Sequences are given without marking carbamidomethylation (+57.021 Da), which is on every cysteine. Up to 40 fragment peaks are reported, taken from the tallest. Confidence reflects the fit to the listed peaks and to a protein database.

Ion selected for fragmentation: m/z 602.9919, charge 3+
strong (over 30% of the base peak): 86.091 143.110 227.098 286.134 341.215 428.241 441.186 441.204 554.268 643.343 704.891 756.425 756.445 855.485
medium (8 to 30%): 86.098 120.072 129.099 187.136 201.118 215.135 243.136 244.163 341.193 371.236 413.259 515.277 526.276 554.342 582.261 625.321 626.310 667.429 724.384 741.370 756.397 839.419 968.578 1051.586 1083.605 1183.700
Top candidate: GLDIPEVDLVIQSSPPK (prob. 0.99)
Modifications: none; Chemical formula: C81H135N19O27; Theoretical neutral mass: 1805.9775 Da; Matched intensity: 49%; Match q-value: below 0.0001; Source protein: Nucleolar RNA helicase 2 (DDX21, Q9NR30); Position in protein: 500-516; Protein's organism: Homo sapiens; Measured neutral mass: 1805.954 Da; Order not fixed by the main ion series: G1-D3, P5-E6, P16-K17
Matched peaks:
86.098  Imm-L/I
244.163  y2
286.134  b3
341.215  y3
515.277  y5
625.321  b6
626.310  y6-NH3
643.343  y6
704.891  y13 2+
724.384  b7
756.425  y7
839.419  b8
855.485  y8
968.578  y9
1051.586  b10
1083.605  y10

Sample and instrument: The sample was prepared from Homo sapiens. Tryptic digest of 4 µg cell lysate injected directly onto a 2 m, 100 µm i.d. monolithic silica C18 capillary column; 8 h gradient at 500 nL/min; TripleTOF 5600; triplicate measurements. Recorded for this sample: strain: induced pluripotent stem cell line 606A1, passage 46; material: cell lysate. For digestion, trypsin was used. Measured on TripleTOF 5600.